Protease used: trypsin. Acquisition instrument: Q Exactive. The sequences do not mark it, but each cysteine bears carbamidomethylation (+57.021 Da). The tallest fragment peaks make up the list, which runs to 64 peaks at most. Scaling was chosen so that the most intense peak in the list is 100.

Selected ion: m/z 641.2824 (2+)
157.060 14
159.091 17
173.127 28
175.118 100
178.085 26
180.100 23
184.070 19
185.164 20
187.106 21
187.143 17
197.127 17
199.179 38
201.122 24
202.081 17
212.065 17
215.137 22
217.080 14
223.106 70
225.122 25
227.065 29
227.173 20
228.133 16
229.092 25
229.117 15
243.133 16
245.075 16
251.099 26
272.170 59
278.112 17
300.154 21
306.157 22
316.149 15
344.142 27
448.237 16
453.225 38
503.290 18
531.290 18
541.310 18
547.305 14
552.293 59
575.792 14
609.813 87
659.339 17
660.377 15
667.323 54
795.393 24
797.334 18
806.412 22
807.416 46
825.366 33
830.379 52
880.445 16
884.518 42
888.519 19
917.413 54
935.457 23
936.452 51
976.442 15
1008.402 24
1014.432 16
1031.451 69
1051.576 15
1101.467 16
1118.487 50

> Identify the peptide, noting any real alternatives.
YSNSYDVFMR
P(correct): 0.99

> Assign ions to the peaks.
175.118 = y_1; 306.157 = y_2; 453.225 = y_3; 552.293 = y_4; 667.323 = y_5; 830.379 = y_6; 917.413 = y_7; 1031.451 = y_8; 1118.487 = y_9; 251.099 = b_2; 1014.432 = y_8-NH3; 1101.467 = y_9-NH3; 223.106 = a_2